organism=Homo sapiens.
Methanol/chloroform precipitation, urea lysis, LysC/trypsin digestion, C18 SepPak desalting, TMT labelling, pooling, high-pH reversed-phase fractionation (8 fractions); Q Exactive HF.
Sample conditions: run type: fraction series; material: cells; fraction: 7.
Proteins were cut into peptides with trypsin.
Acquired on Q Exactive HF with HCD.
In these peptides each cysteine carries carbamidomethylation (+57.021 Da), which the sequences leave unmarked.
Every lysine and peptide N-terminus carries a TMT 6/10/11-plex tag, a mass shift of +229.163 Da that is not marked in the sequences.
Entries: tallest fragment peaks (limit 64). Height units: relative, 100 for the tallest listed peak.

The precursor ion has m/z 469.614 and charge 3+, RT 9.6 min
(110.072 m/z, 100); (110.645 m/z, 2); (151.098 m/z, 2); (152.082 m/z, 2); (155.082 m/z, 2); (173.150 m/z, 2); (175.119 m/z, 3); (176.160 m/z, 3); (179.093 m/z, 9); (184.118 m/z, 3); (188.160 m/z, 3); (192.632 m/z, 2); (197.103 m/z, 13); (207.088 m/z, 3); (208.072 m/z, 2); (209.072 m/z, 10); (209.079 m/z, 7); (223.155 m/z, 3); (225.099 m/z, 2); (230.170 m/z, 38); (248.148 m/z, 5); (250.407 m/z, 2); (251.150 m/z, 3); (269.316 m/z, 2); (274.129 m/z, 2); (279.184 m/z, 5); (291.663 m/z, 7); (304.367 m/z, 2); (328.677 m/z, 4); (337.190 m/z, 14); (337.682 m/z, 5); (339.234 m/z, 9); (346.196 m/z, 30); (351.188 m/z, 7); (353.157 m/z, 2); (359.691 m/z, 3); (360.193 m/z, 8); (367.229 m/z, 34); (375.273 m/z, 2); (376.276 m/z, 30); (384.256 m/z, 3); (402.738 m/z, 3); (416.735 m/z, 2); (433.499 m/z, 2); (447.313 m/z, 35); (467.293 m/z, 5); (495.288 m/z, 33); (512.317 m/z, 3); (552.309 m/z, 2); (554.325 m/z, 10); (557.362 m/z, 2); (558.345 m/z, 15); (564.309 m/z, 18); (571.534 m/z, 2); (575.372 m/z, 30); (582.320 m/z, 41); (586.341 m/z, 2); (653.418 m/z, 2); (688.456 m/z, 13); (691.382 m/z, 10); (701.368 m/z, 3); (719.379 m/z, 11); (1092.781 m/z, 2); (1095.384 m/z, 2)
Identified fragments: y1 +K 376.28 | y2 +A 447.31 | y3 +Q 575.37 | y4 +L 688.46 | b1 +H 367.23 | b1^2 184.12 | b2 +Q 495.29 | b2^2 248.15 | b3 +S 582.32 | b3^2 291.66 | b4 +H 719.38 | b4^2 360.19 | b5^2 +L 416.74 | y3-H2O 557.36 | y3-NH3 558.35 | b3-H2O 564.31 | b4-H2O 701.37 | b4-H2O^2 351.19 | a1 339.23 | a2 467.29 | a3 554.33 | a4 691.38 | SH-CO internal 197.10 | SH-H2O internal 207.09 | HL-CO internal 223.16 | SH internal 225.10 | HL internal 251.15 | QSH internal 353.16 | immonium H 110.07 | cleaved tag 230.17
Possible peptides: {"HQSHLQAK": 0.99}
Formula: C56[13C]8H105N17[15N]2O16
Monoisotopic mass: 1405.8196 Da
Backbone bonds with an ion: 7 of 7
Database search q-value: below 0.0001
From protein: Small ribosomal subunit protein uS9m (MRPS9, P82933)
Species: Homo sapiens
Order not shown by the fragments: none